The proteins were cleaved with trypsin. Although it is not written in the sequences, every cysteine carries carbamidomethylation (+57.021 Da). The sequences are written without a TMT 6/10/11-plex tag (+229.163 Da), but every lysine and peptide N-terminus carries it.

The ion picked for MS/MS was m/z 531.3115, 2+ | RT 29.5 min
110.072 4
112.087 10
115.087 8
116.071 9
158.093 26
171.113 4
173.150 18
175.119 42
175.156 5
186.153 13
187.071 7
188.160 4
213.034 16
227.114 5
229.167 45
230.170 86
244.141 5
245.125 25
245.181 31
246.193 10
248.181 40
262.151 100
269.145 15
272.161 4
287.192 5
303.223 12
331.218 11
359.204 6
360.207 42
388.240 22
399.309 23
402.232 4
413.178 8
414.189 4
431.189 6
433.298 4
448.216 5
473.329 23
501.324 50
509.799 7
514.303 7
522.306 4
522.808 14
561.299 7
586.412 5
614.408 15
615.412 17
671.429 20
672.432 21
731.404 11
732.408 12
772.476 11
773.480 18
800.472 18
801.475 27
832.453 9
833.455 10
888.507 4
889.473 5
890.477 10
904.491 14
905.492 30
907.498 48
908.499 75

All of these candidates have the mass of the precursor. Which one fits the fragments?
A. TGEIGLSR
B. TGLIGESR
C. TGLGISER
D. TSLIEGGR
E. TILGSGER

TGLIGESR (B).

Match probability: 99%
Peak identities:
- y2, 262.15
- whole tag, 230.17
- b3, 501.32
- y1, 175.12
- y1-NH3, 158.09
- y2-NH3, 245.13
- a3, 473.33
- b2, 388.24
- b5, 671.43
- b6, 800.47
- b4, 614.41
- a1, 303.22
- b1, 331.22
- y7, 731.40
- a6, 772.48
- Imm-R-NH3, 112.09
- y5, 561.30
- y4-NH3, 431.19
- y4, 448.22
- a4, 586.41
- y2-H2O, 244.14
- precursor-H2O++, 522.31